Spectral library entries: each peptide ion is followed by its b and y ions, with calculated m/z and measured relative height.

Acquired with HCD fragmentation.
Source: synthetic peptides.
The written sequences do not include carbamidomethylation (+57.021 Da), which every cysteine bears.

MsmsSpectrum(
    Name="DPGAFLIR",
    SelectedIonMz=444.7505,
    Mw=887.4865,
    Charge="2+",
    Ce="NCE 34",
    peak_list=[(175.119,35.0,"y(1)"),(213.087,29.0,"b(2)"),(270.108,36.0,"b(3)"),(274.681,1.0,"y(4) 2+"),(288.203,15.0,"y(2)"),(341.146,11.0,"b(4)"),(387.237,51.0,"y(7) 2+"),(401.287,41.0,"y(3)"),(488.214,2.0,"b(5)"),(548.355,58.0,"y(4)"),(619.393,30.0,"y(5)"),(676.414,100.0,"y(6)"),(773.467,3.0,"y(7)")]
)

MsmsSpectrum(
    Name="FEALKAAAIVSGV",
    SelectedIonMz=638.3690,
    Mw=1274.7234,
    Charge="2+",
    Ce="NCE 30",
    peak_list=[(118.086,42.0,"y(1)"),(175.108,64.0,"y(2)"),(262.140,86.0,"y(3)"),(277.118,34.0,"b(2)"),(348.155,27.0,"b(3)"),(361.208,21.0,"y(4)"),(401.727,4.0,"b(8) 2+"),(458.269,14.0,"b(9) 2+"),(461.239,13.0,"b(4)"),(507.803,5.0,"b(10) 2+"),(551.319,8.0,"b(11) 2+"),(589.334,6.0,"b(5)"),(660.372,7.0,"b(6)"),(731.409,14.0,"b(7)"),(802.446,59.0,"b(8)"),(915.530,100.0,"b(9)"),(999.620,7.0,"y(11)"),(1014.598,34.0,"b(10)"),(1101.630,8.0,"b(11)"),(1158.652,4.0,"b(12)")]
)

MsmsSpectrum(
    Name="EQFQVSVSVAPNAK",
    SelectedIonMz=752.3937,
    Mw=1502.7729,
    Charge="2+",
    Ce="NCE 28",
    peak_list=[(147.113,8.0,"y(1)"),(258.108,31.0,"b(2)"),(332.193,2.0,"y(3)"),(405.177,9.0,"b(3)"),(429.246,68.0,"y(4)"),(500.283,35.0,"y(5)"),(533.235,9.0,"b(4)"),(550.309,1.0,"y(11) 2+"),(599.351,12.0,"y(6)"),(623.843,2.0,"y(12) 2+"),(632.304,11.0,"b(5)"),(686.383,49.0,"y(7)"),(687.872,2.0,"y(13) 2+"),(785.452,23.0,"y(8)"),(818.404,2.0,"b(7)"),(872.484,100.0,"y(9)"),(971.552,48.0,"y(10)"),(1099.611,17.0,"y(11)"),(1246.679,21.0,"y(12)")]
)

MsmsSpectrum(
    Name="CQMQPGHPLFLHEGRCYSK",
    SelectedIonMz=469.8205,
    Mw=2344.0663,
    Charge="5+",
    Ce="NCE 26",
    peak_list=[(147.113,9.0,"y(1)"),(199.108,3.0,"y(3) 2+"),(234.145,2.0,"y(2)"),(289.096,26.0,"b(2)"),(346.159,11.0,"y(8) 3+"),(385.684,10.0,"y(6) 2+"),(420.137,11.0,"b(3)"),(432.877,2.0,"y(10) 3+"),(470.571,5.0,"y(11) 3+"),(502.922,65.0,"y(12) 3+"),(518.735,35.0,"y(8) 2+"),(525.236,3.0,"b(9) 2+"),(548.196,12.0,"b(4)"),(548.609,20.0,"y(13) 3+"),(567.616,11.0,"y(14) 3+"),(575.277,11.0,"y(9) 2+"),(598.771,6.0,"b(10) 2+"),(599.967,100.0,"y(15) 3+"),(648.811,32.0,"y(10) 2+"),(702.270,3.0,"b(6)"),(705.353,14.0,"y(11) 2+"),(753.880,53.0,"y(12) 2+"),(770.361,8.0,"y(6)"),(850.920,3.0,"y(14) 2+"),(899.404,11.0,"y(7)")]
)

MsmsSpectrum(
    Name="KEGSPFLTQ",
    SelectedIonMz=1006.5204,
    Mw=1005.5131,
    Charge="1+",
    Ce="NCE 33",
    peak_list=[(147.076,22.0,"y(1)"),(248.124,28.0,"y(2)"),(258.145,7.0,"b(2)"),(315.166,3.0,"b(3)"),(361.208,13.0,"y(3)"),(402.198,20.0,"b(4)"),(499.251,9.0,"b(5)"),(508.277,4.0,"y(4)"),(605.329,100.0,"y(5)"),(646.320,35.0,"b(6)"),(692.361,7.0,"y(6)"),(749.383,4.0,"y(7)"),(759.404,71.0,"b(7)"),(860.451,47.0,"b(8)")]
)

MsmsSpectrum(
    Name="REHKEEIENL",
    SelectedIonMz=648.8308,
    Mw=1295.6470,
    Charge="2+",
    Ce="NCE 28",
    peak_list=[(132.102,7.0,"y(1)"),(246.145,41.0,"y(2)"),(375.187,9.0,"y(3)"),(405.199,15.0,"b(6) 2+"),(423.210,20.0,"b(3)"),(461.741,29.0,"b(7) 2+"),(526.262,100.0,"b(8) 2+"),(551.305,17.0,"b(4)"),(583.283,95.0,"b(9) 2+"),(617.314,12.0,"y(5)"),(680.347,19.0,"b(5)"),(809.390,23.0,"b(6)"),(922.474,41.0,"b(7)"),(1051.517,49.0,"b(8)")]
)

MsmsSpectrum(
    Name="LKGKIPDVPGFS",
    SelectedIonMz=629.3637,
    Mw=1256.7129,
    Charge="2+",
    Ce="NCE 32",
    peak_list=[(106.050,2.0,"y(1)"),(242.186,8.0,"b(2)"),(253.118,25.0,"y(2)"),(299.208,3.0,"b(3)"),(310.140,5.0,"y(3)"),(407.193,100.0,"y(4)"),(426.271,3.0,"b(8) 2+"),(427.303,14.0,"b(4)"),(474.797,4.0,"b(9) 2+"),(503.308,7.0,"b(10) 2+"),(506.261,4.0,"y(5)"),(540.387,22.0,"b(5)"),(572.822,2.0,"y(11) 2+"),(576.842,5.0,"b(11) 2+"),(637.440,2.0,"b(6)"),(718.341,12.0,"y(7)"),(752.466,5.0,"b(7)"),(831.425,2.0,"y(8)"),(851.535,58.0,"b(8)"),(1005.609,15.0,"b(10)"),(1016.541,19.0,"y(10)"),(1144.636,2.0,"y(11)")]
)

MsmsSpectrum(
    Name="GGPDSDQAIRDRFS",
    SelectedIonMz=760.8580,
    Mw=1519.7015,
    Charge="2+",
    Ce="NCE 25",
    peak_list=[(253.118,2.0,"y(2)"),(327.130,2.0,"b(4)"),(409.219,26.0,"y(3)"),(432.738,1.0,"y(7) 2+"),(496.767,100.0,"y(8) 2+"),(524.246,3.0,"y(4)"),(529.189,5.0,"b(6)"),(554.281,2.0,"y(9) 2+"),(597.797,96.0,"y(10) 2+"),(634.803,23.0,"b(12) 2+"),(657.247,1.0,"b(7)"),(703.837,4.0,"y(12) 2+"),(708.337,14.0,"b(13) 2+"),(732.347,2.0,"y(13) 2+"),(841.369,2.0,"b(9)"),(864.469,1.0,"y(7)"),(992.527,3.0,"y(8)"),(997.470,2.0,"b(10)"),(1112.497,14.0,"b(11)")]
)

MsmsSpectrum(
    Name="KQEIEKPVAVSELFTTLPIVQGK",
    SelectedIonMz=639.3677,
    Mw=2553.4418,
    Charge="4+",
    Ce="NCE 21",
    peak_list=[(204.134,1.0,"y(2)"),(321.203,23.0,"y(6) 2+"),(332.193,2.0,"y(3)"),(377.745,4.0,"y(7) 2+"),(431.261,2.0,"y(4)"),(478.792,3.0,"y(9) 2+"),(484.608,2.0,"b(13) 3+"),(533.631,4.0,"b(14) 3+"),(544.345,2.0,"y(5)"),(552.327,2.0,"y(10) 2+"),(567.314,6.0,"b(15) 3+"),(628.330,1.0,"b(5)"),(638.691,1.0,"b(17) 3+"),(641.398,100.0,"y(6)"),(669.867,6.0,"b(12) 2+"),(726.409,17.0,"b(13) 2+"),(754.482,6.0,"y(7)"),(799.943,12.0,"b(14) 2+"),(850.467,5.0,"b(15) 2+"),(855.530,6.0,"y(8)"),(900.991,15.0,"b(16) 2+"),(956.578,4.0,"y(9)"),(957.533,7.0,"b(17) 2+")]
)